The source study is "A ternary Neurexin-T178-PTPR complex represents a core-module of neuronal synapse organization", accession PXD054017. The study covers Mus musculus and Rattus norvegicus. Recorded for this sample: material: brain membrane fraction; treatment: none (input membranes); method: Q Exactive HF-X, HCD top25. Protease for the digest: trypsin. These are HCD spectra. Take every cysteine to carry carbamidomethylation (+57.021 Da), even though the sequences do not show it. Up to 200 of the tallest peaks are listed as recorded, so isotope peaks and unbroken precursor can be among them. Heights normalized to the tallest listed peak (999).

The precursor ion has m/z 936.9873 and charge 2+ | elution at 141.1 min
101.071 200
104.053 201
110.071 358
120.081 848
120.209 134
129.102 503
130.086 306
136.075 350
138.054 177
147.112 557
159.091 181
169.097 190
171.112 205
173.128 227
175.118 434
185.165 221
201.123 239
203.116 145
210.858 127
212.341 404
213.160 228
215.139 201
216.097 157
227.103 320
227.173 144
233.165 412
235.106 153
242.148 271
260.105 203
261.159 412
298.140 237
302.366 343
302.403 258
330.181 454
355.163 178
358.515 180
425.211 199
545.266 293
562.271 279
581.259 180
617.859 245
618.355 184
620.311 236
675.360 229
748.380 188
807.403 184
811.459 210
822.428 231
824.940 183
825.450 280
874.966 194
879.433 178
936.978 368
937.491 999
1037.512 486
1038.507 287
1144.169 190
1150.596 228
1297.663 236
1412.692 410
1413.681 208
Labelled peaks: 110.071 immonium H, 120.081 immonium F, 136.075 immonium Y, 175.118 y1, 233.165 a2, 261.159 b2, 330.181 b3-H2O, 425.211 y3, 562.271 y4, 675.360 y5, 822.428 y6, 936.978 prec++, 1037.512 y8, 1038.507 y8 isotope, 1150.596 y9, 1297.663 y10, 1412.692 y11, 1413.681 y11 isotope
Suggested sequence: FLSIDFLNTFLHSYR
How sure: confident, 99%
Intensity explained: 38%
Neutral mass: 1871.960 Da
Residues whose order the peaks leave open: F1-L2, S3-I4, N8-T9, S13-Y14